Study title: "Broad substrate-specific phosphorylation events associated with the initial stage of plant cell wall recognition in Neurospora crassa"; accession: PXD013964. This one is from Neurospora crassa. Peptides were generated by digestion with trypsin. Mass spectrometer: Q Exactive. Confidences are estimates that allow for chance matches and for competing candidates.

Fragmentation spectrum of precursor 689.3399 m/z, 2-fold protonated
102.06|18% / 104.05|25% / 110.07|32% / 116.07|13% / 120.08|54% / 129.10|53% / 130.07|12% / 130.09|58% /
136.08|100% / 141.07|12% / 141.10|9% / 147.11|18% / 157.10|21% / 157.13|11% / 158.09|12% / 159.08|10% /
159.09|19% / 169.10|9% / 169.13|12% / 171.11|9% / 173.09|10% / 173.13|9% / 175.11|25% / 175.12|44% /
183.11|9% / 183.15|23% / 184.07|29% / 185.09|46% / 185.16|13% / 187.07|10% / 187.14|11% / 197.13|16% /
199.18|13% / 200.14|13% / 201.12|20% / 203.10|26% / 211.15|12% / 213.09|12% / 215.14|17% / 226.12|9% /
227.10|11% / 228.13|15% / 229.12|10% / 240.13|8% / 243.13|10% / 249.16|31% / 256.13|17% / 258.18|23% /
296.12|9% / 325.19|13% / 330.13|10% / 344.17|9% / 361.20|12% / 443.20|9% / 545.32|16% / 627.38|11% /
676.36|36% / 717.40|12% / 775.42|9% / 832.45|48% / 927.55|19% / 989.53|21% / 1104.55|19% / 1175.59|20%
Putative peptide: unknown
Measured neutral mass: 1376.665 Da